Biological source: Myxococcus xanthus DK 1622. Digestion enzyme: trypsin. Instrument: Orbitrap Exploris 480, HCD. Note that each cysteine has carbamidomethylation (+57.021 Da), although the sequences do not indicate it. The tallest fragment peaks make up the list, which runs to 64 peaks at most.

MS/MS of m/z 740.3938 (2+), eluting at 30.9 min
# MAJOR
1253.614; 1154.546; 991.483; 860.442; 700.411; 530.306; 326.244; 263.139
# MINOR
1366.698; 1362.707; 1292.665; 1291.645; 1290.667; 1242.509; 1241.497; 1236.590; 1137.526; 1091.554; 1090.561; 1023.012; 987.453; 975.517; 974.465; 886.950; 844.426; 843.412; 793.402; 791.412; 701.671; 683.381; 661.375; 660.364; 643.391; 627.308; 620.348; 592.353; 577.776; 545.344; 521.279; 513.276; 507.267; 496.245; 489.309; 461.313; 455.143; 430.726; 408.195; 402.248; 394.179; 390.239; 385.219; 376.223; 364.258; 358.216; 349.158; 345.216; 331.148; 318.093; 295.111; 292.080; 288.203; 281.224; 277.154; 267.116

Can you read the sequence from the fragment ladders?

Neutral precursor mass: 1478.773 Da, from m/z 740.3938 at charge 2+.

y series (read from the C-terminus; start 19.018, water plus a proton):
y2 288.203: +269.185 = possibly L/I + R (order not shown)
y3 402.248: +114.045 = N
y4 530.306: +128.058 = Q
y5 643.391: +113.085 = L/I
y6 700.411: +57.020 = G
y7 860.442: +160.031 = C(+57.02)
y8 991.483: +131.041 = M
y9 1154.546: +163.063 = Y
y10 1253.614: +99.068 = V
y11 1366.698: +113.084 = L/I
From the last y ion to the whole peptide (MH+): 113.08 = L/I

b ions: N-terminus first, starting mass one proton (1.007):
b ion 326.244: +325.237 = a gap, not read here
b ion 489.309: +163.065 = Y
b ion 620.348: +131.039 = M

Partial sequence: LLVYMCGLQN(269.185 Da). I and L are not distinguished.

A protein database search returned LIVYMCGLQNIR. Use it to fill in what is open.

269.185 = IR (calculated 269.185)
The whole peptide comes to 1478.774 Da, against 1478.773 measured.

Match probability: 99%
Annotation: {"y2": 288.203, "y3": 402.248, "y4": 530.306, "y5": 643.391, "y6": 700.411, "y7": 860.442, "y7 2+": 430.726, "y8": 991.483, "y8 2+": 496.245, "y9": 1154.546, "y9 2+": 577.776, "y10": 1253.614, "y10 2+": 627.308, "y11": 1366.698, "b3": 326.244, "b4": 489.309, "b5": 620.348, "y3-NH3": 385.219, "y4-NH3": 513.276, "y6-NH3": 683.381, "y7-NH3": 843.412, "y8-NH3": 974.465, "y9-NH3": 1137.526, "y10-NH3": 1236.590, "a4": 461.313, "a5": 592.353, "int VY": 263.139, "int YM-CO": 267.116, "int MC": 292.080, "int YM": 295.111, "int IVY": 376.223, "int VYM": 394.179, "int YMC": 455.143, "int IVYM": 507.267}
Probably mixed in: DKSDDMYASIDLAMDKIER (3+), giving y4 545.344, y5 660.364, y6 791.412, y9 1090.561, b11 1241.497, y11 1290.667